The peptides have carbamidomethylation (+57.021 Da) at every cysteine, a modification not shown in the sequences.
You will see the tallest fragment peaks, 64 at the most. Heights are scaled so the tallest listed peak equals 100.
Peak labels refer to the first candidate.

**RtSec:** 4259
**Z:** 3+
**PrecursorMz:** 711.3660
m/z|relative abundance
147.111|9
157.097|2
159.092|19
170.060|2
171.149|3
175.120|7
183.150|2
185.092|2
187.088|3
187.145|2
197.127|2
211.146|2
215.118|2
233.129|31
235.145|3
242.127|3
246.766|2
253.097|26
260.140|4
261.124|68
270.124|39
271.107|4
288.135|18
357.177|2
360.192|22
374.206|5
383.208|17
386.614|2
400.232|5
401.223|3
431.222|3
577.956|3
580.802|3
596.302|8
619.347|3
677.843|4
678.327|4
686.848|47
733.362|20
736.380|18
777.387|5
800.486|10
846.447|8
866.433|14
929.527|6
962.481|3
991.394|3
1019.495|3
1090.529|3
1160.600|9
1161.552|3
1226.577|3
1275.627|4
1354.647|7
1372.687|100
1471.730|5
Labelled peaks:
- y1 +K, 147.111
- y5, 596.302
- y6 +H, 733.362
- y7 +L, 846.447
- y10 +SNL, 1160.600
- y10²⁺, 580.802
- y11 +D, 1275.627
- y12 +P, 1372.687
- y12²⁺, 686.848
- y13 +V, 1471.730
- y13²⁺, 736.380
- y15²⁺ +PY, 866.433
- b2 +WT, 288.135
- b3 +L, 401.223
- y12-H2O²⁺, 677.843
- y12-NH3²⁺, 678.327
- b2-H2O, 270.124
- b3-H2O, 383.208
- a2, 260.140
- internal VP, 197.127
- internal PY-CO, 233.129
- internal PY, 261.124
- internal PYV, 360.192
- internal LPY, 374.206
- imm W, 159.092
Putative IDs:
- WTLPYVPDSNLLHGQTYK - confident, 99%
Chemical formula: C100H146N24O28
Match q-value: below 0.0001
Protein: Mannose-1-phosphate guanyltransferase (SMACR_08304, A0A8S8ZQ17)
Position in protein: 312-329
Organism: Sordaria macrospora
Measured neutral mass: 2131.076 Da
Residues whose order the peaks leave open: W1-T2, P4-Y5, S9-L11, G14-Y17

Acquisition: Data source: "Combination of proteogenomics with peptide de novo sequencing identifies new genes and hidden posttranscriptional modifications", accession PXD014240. Organism of origin: Sordaria macrospora. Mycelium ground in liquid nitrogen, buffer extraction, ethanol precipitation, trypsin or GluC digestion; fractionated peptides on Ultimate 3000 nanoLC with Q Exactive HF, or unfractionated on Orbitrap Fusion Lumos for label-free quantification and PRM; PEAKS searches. Protease for the digest: trypsin.